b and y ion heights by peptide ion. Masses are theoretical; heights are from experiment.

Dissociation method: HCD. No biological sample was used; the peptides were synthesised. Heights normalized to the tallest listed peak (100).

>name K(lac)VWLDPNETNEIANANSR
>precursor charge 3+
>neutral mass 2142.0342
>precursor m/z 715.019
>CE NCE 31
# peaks
1. 175.119[40] <y1>
2. 262.151[13] <y2>
3. 300.192[49] <b2>
4. 373.201[16] <y7²⁺>
5. 376.194[4] <y3>
6. 447.231[20] <y4>
7. 486.271[46] <b3>
8. 561.274[49] <y5>
9. 578.288[1] <b9²⁺>
10. 599.355[5] <b4>
11. 632.311[100] <y6>
12. 635.309[1] <b10²⁺>
13. 699.830[15] <b11²⁺>
14. 745.395[40] <y7>
15. 874.438[13] <y8>
16. 884.431[1] <b15²⁺>
17. 922.432[2] <y16²⁺>
18. 925.478[8] <b7>
19. 988.481[27] <y9>
20. 1054.520[3] <b8>
21. 1089.528[11] <y10>
22. 1155.568[9] <b9>
23. 1218.571[5] <y11>
24. 1398.654[3] <b11>

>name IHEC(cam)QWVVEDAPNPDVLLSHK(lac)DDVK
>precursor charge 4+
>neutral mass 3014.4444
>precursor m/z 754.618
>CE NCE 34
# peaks
1. 147.113[32] <y1>
2. 226.122[29] <y5³⁺>
3. 246.181[52] <y2>
4. 251.150[20] <b2>
5. 361.208[10] <y3>
6. 380.193[20] <b3>
7. 476.235[13] <y4>
8. 507.267[4] <y8²⁺>
9. 550.290[8] <y14³⁺>
10. 613.343[4] <y10²⁺>
11. 655.325[7] <y17³⁺>
12. 676.351[21] <y5>
13. 719.383[100] <y12²⁺>
14. 776.404[21] <y13²⁺>
15. 813.410[29] <y6>
16. 824.931[89] <y14²⁺>
17. 860.449[18] <y15²⁺>
18. 900.442[74] <y7>
19. 917.963[18] <y16²⁺>
20. 982.484[10] <y17²⁺>
21. 1013.526[58] <y8>
22. 1032.018[14] <y18²⁺>
23. 1126.610[47] <y9>
24. 1225.679[25] <y10>
25. 1340.706[7] <y11>
26. 1437.758[86] <y12>
27. 1551.801[15] <y13>
28. 1648.854[12] <y14>

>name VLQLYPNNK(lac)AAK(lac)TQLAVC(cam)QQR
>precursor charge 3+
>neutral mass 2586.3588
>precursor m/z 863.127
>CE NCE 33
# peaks
1. 175.119[36] <y1>
2. 213.160[28] <b2>
3. 303.178[15] <y2>
4. 341.218[100] <b3>
5. 431.236[22] <y3>
6. 454.302[35] <b4>
7. 571.814[2] <b9²⁺>
8. 617.366[24] <b5>
9. 942.504[3] <b8>
10. 1213.658[4] <b10>
11. 1284.695[8] <b11>
12. 1484.811[2] <b12>